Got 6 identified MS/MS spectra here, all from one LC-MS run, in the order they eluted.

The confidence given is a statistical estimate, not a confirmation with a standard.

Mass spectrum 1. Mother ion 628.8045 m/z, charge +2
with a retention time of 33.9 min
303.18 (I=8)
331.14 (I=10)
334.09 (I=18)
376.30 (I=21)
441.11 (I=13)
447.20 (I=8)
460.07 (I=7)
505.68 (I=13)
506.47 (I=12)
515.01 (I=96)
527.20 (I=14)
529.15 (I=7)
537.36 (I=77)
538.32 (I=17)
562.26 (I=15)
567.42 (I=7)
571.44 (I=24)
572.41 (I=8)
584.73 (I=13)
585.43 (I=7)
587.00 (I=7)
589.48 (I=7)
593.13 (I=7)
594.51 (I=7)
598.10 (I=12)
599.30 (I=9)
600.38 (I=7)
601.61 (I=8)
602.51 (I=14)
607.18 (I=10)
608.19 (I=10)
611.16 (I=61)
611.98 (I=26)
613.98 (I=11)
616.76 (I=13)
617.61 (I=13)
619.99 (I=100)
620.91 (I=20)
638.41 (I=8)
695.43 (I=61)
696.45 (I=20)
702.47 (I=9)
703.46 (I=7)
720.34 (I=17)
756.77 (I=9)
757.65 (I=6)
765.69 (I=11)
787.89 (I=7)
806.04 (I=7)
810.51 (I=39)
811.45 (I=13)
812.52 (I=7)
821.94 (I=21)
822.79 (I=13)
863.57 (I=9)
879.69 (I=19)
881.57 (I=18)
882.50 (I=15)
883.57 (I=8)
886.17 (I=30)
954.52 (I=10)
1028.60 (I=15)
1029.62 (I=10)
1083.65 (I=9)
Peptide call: DIFAN[Deamidated]GTPHQR
Chance of being right: 0.99
Precursor error: -0.1 ppm; Bonds covered: 8 of 10; Organism: Butyrivibrio fibrisolvens; Residues the ladder does not order: P8-H9, Q10-R11
Ions assigned: y2 (303.18); b3 (376.30); b4 (447.20); y9++ (515.01); y4 (537.36); y4 M+1 (538.32); b5 (562.26); y10++ (571.44); precursor-H2O++ (619.99); y5 (638.41); y6 (695.43); y6 M+1 (696.45); b7-H2O (702.47); b7 (720.34); y7 (810.51); y7 M+1 (811.45); y8 (881.57); b9 (954.52); y9 (1028.60); y9 M+1 (1029.62)

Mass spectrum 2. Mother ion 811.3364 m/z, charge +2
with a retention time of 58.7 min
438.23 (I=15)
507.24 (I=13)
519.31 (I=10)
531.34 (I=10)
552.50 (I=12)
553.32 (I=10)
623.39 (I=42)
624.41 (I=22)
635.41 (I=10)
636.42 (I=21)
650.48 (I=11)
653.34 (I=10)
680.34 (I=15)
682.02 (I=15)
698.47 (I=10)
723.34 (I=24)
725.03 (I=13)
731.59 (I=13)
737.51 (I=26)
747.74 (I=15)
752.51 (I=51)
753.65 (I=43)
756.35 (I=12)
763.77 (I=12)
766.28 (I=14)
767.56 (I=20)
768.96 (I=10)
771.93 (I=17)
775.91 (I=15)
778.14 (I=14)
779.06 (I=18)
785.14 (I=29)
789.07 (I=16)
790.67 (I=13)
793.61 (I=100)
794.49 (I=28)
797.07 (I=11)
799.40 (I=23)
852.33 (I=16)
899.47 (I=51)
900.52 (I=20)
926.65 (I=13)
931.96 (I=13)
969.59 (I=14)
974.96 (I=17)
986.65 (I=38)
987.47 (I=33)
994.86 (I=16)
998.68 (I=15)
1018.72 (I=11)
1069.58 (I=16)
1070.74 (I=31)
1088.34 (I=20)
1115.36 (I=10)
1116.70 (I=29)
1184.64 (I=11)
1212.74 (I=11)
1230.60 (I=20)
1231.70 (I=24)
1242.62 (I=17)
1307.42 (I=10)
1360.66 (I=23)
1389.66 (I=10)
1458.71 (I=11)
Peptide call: N[Deamidated]FEDESFEANGFSK
Chance of being right: 0.90
Next best: NFEDESFEAN[Deamidated]GFSK - 0.10
The doubt is over which residue is modified.
Precursor error: +0.2 ppm; Bonds covered: 8 of 13; Organism: Butyrivibrio fibrisolvens; Residues the ladder does not order: N1-E3, G11-K14
Ions assigned for the first candidate: y4 (438.23); b4 (507.24); y5 (552.50); y6 (623.39); y6 M+1 (624.41); b5 (636.42); b6 (723.34); y7 (752.51); b7-H2O (852.33); y8 (899.47); y8 M+1 (900.52); y9 (986.65); b9 (1070.74); b10 (1184.64); y11 (1230.60); b13-NH3 (1458.71)

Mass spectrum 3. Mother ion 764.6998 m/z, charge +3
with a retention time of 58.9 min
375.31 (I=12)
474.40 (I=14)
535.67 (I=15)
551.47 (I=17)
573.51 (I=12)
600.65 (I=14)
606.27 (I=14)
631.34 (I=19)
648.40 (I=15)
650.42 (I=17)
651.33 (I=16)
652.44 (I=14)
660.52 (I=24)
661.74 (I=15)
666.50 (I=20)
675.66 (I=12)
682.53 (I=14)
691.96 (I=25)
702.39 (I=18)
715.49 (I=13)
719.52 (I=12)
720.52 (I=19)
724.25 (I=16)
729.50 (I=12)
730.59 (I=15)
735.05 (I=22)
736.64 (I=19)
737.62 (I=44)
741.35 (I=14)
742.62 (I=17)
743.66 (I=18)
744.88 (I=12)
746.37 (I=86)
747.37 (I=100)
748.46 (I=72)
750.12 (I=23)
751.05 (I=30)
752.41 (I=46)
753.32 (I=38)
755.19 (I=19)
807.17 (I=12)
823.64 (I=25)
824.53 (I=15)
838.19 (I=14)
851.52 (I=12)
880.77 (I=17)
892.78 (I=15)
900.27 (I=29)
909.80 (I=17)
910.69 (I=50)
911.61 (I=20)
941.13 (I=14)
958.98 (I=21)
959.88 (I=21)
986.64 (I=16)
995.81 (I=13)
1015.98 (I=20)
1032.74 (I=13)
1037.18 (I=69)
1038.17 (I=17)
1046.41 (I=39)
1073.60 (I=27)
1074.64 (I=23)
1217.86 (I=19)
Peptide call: TVTTEVEEN[Deamidated]AGSYSYSVVLDK
Chance of being right: 0.85
Next best: TVTTEVEENAGSYSYSVVLDK at M+1 - 0.05
The extra dalton could be deamidation or an isotope peak.
Precursor error: +3.6 ppm; Bonds covered: 10 of 20; Organism: Butyrivibrio fibrisolvens; Residues the ladder does not order: T1-V2, T3-V6, N9-A10, G11-Y13, L19-K21
Ions assigned for the first candidate: y3 (375.31); y4 (474.40); y5 (573.51); b6 (631.34); y6 (660.52); b13++ (691.96); y13++ (702.39); y7 (823.64); y7 M+1 (824.53); y8 (910.69); y8 M+1 (911.61); y19++ (1046.41); y9 or b20++ (1073.60); y11 (1217.86)

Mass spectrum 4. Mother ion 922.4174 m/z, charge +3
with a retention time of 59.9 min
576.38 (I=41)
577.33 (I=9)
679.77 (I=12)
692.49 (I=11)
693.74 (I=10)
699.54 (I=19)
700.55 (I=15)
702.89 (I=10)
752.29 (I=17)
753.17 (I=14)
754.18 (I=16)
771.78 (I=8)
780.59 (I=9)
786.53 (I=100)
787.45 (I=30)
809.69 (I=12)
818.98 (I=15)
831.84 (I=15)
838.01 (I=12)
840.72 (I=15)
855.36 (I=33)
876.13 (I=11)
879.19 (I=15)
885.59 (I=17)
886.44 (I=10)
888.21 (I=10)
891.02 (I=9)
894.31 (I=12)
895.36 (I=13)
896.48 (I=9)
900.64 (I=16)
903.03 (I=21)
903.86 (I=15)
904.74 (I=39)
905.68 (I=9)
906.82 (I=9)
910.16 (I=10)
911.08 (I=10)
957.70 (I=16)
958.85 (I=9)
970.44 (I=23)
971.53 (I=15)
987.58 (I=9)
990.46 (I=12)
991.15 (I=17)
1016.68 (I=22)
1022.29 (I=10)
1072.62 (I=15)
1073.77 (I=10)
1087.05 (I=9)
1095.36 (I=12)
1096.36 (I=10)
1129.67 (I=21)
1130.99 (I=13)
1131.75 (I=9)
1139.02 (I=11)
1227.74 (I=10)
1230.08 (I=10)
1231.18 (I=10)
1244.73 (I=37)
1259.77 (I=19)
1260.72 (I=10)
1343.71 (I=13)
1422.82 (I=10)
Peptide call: DKYTITYMDGAYVDGN[Deamidated]GNPISEANR
Chance of being right: 0.95
Precursor error: +0.6 ppm; Bonds covered: 11 of 24; Organism: Butyrivibrio fibrisolvens; Residues the ladder does not order: D1-Y7, D9-A11, P19-I20, S21-R25
Ions assigned: y5 (576.38); y5 M+1 (577.33); y14++ (754.18); y7 (786.53); y7 M+1 (787.45); b14++ (818.98); b7 (885.59); b7 M+1 (886.44); y8 (900.64); b16++ (904.74); y9 (957.70); y9 M+1 (958.85); b8 (1016.68); y10 (1072.62); y10 M+1 (1073.77); y11 (1129.67); y12 (1244.73); b11 (1259.77); b11 M+1 (1260.72); y13 (1343.71); b12 (1422.82)

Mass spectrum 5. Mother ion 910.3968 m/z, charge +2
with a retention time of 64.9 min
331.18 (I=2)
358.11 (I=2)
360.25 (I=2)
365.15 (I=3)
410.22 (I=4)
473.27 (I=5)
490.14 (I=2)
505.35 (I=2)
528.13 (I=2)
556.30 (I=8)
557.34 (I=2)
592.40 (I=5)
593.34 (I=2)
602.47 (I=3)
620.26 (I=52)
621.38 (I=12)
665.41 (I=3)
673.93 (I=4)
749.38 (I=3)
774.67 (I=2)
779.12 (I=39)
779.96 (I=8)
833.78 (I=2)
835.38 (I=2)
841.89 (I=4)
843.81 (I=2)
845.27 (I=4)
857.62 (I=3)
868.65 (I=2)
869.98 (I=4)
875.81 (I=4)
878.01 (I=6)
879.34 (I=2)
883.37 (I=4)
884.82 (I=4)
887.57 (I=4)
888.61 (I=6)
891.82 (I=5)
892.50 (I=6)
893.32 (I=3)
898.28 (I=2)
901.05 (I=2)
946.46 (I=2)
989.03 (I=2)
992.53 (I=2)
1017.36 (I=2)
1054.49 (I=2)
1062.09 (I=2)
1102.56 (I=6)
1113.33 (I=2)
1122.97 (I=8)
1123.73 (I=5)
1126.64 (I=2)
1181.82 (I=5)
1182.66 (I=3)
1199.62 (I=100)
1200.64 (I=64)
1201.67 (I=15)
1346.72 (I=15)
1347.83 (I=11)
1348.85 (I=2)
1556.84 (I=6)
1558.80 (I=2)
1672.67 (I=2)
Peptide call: M[Oxidation]DPLFPSQEDYDAFK at M+1
Chance of being right: 0.99
Bonds covered: 6 of 14; Organism: Butyrivibrio fibrisolvens; Residues the ladder does not order: M1-D2, S7-Q8, E9-K15
Ions assigned: b3 (360.25); b4 (473.27); a5 (592.40); b5-H2O (602.47); b5 (620.26); b5 M+1 (621.38); y11++ (673.93); y13++ (779.12); y7 (887.57); y9 (1102.56); y10 (1199.62); y10 M+1 (1200.64); y11 (1346.72); y11 M+1 (1347.83); y13 (1556.84)

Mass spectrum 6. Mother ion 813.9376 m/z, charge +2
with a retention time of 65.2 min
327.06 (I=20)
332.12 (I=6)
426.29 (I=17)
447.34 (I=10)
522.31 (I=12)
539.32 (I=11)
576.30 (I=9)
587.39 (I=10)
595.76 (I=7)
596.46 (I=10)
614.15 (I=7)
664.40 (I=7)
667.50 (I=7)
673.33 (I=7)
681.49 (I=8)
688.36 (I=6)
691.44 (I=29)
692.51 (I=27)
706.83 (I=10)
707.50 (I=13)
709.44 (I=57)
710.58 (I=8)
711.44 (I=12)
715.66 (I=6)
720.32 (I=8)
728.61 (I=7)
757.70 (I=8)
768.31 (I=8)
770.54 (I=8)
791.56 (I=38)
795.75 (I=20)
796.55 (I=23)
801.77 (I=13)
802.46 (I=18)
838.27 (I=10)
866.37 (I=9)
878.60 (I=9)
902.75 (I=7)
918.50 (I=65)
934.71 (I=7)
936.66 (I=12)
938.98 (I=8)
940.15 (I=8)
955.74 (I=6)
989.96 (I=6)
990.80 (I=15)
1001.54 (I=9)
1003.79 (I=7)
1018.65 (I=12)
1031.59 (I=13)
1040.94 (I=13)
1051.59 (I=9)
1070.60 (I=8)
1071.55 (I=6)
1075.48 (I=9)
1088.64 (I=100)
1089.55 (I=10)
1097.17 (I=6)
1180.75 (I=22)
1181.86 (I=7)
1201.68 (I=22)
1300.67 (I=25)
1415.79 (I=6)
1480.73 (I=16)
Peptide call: NVIVLGLVQDEN[Deamidated]GQK
Chance of being right: 0.90
Next best: NVIVLGLVQDENGQ[Deamidated]K - 0.05
The doubt is over which residue is modified.
Precursor error: -1.1 ppm; Bonds covered: 11 of 14; Organism: Butyrivibrio fibrisolvens; Residues the ladder does not order: N1-V2, V8-Q9, G13-Q14
Ions assigned for the first candidate: b3 (327.06); y3 (332.12); b4 (426.29); y4 (447.34); b5-NH3 (522.31); b5 (539.32); y5 (576.30); b6 (596.46); y6-H2O (673.33); a7 (681.49); y6 (691.44); y13++ (707.50); b7 (709.44); b7 M+1 (710.58); b8-NH3 (791.56); y7-NH3 (802.46); y8 (918.50); b9 (936.66); y9 (1031.59); b10 (1051.59); y10-H2O (1070.60); y10 (1088.64); y10 M+1 (1089.55); b11 (1180.75); b11 M+1 (1181.86); y11 (1201.68); y12 (1300.67); b14 (1480.73)

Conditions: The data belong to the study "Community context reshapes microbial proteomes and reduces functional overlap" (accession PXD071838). Seven gut bacterial species were grown in YCFA medium with wheat straw fiber or fructose as single cultures, pairwise cultures and four-member consortia to test how community partners reshape each species' proteome. Cell pellets and culture supernatants were profiled by GeLC-MS/MS or fractionated shotgun proteomics. Protease: trypsin. Spectra were acquired by CID fragmentation. Fragments were measured at unit resolution, so match them within 0.5 m/z.